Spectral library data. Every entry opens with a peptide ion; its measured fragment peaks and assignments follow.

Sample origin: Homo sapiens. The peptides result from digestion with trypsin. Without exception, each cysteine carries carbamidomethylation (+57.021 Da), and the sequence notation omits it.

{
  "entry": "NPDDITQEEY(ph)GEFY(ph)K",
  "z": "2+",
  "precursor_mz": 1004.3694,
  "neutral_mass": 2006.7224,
  "mz_values": [360.145, 390.140, 408.096, 425.130, 441.197, 442.155, 442.164, 510.219, 527.254, 537.201, 537.212, 538.225, 555.240, 555.250, 578.248, 587.545, 638.273, 638.288, 639.264, 656.290, 657.346, 658.076, 673.311, 700.321, 723.267, 725.280, 727.380, 766.358, 784.344, 786.360, 806.213, 831.414, 898.823, 898.832, 903.391, 903.405, 903.414, 903.503, 903.904, 903.987, 913.394, 914.406, 946.877, 947.342, 947.859, 954.906, 955.378, 955.897, 956.123, 966.381, 967.296, 968.309, 978.842, 982.370, 986.862, 987.346, 994.329, 995.354, 995.366, 995.858, 995.869, 995.880, 996.273, 996.903, 998.212, 1000.153, 1005.979, 1006.417, 1007.329, 1009.530, 1009.747, 1011.485, 1015.578, 1023.952, 1029.453, 1043.464, 1044.431, 1077.347, 1095.343, 1095.368, 1111.162, 1224.375, 1224.392, 1224.410, 1224.420, 1286.464, 1335.436, 1337.422, 1343.458, 1346.616, 1352.433, 1353.461, 1419.475, 1452.654, 1453.491, 1453.516, 1454.476, 1454.514, 1566.557, 1686.555],
  "intensity_values": [302, 200, 294, 298, 188, 754, 323, 192, 225, 262, 989, 343, 999, 491, 282, 402, 593, 219, 194, 705, 137, 116, 274, 337, 321, 227, 194, 262, 611, 296, 266, 92, 366, 687, 368, 329, 401, 300, 427, 92, 131, 358, 278, 337, 351, 280, 286, 172, 129, 296, 121, 190, 319, 282, 198, 149, 121, 347, 219, 638, 715, 329, 341, 315, 149, 157, 447, 466, 129, 123, 94, 137, 114, 94, 153, 96, 159, 276, 147, 262, 192, 231, 200, 223, 306, 119, 176, 172, 94, 210, 300, 178, 212, 104, 351, 188, 225, 219, 206, 208],
  "ann": ["", "y2", "", "b4-NH3", "internal PDDI", "b4", "", "", "", "", "y3", "b5-NH3", "b5", "", "", "", "b6-H2O", "", "b6-NH3", "b6", "", "", "", "", "y5", "", "", "", "b7", "", "", "", "y13²⁺", "", "", "", "", "", "", "", "b8", "", "", "y14²⁺", "", "", "prec-H3PO4²⁺", "", "", "", "", "", "", "", "", "", "", "", "prec-H2O²⁺", "prec-NH3²⁺", "", "", "", "", "", "", "", "", "", "", "", "", "", "", "", "", "", "y7-H2O", "y7", "", "", "", "y8", "", "", "", "y9-NH3", "", "", "", "y9", "", "", "", "y10", "b12-H2O", "", "b12-NH3", "y11", ""]
}
Match confidence: secure, 99%